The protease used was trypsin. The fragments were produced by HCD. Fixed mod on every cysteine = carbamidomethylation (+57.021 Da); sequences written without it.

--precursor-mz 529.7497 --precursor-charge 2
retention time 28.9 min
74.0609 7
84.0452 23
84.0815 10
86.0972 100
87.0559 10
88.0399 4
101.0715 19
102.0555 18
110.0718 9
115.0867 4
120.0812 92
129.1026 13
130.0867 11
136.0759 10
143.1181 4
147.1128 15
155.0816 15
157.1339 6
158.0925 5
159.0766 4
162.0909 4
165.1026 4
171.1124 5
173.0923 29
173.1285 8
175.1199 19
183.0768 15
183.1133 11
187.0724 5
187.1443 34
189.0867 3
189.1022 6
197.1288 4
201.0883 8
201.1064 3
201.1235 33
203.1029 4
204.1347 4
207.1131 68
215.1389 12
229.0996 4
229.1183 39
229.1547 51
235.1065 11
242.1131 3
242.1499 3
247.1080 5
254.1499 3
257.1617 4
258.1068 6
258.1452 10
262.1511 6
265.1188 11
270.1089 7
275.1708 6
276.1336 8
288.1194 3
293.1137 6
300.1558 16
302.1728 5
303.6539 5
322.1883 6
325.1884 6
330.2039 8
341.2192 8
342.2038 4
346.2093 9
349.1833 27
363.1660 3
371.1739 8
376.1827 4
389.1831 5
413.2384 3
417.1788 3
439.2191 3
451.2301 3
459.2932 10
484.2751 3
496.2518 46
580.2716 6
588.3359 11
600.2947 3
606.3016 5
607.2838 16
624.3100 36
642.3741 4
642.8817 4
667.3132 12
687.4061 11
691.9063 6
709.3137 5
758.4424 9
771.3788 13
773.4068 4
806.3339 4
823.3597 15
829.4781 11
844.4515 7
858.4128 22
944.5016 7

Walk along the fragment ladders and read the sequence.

The uncharged mass of the precursor at m/z 529.7497 (2+) is 1057.485 Da.

y series | from C-terminus | start H2O + H+ (19.018):
y1 175.1199: +156.1021 = R
y2 262.1511: +87.0312 = S
y3 349.1833: +87.0322 = S
y4 496.2518: +147.0685 = F
y5 624.3100: +128.0582 = Q
y6 771.3788: +147.0688 = F
y7 858.4128: +87.0340 = S
Between the last y ion and the whole peptide (MH+): 200.08 = a gap consistent with A + E

Starting from a proton (1.007), the b series reads from the N-terminus:
b2 201.0883: +200.0810 = a gap consistent with A + E
b3 288.1194: +87.0311 = S

Together the steps give <gap 200.0810>SFQFSSR, with each open stretch written as its mass.

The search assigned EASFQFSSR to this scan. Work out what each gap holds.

Gap 200.0810 -> EA (200.080)
Peptide mass: 1057.483 Da (calculated).

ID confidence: almost certain, 99%
Labelled peaks: Imm-F 120.0812, y4 496.2518, y5 624.3100, a2 173.0923, y3 349.1833, Imm-E-H2O 84.0452, y7 858.4128, Imm-Q 101.0715, y1 175.1199, a1 102.0555, y5-NH3 607.2838, b2-H2O 183.0768, y6 771.3788, b2 201.0883, b3-H2O 270.1089, y2 262.1511, y1-NH3 158.0925, y5-H2O^2 303.6539, y5-H2O 606.3016, int SFQ 363.1660, b3 288.1194, b4-H2O 417.1788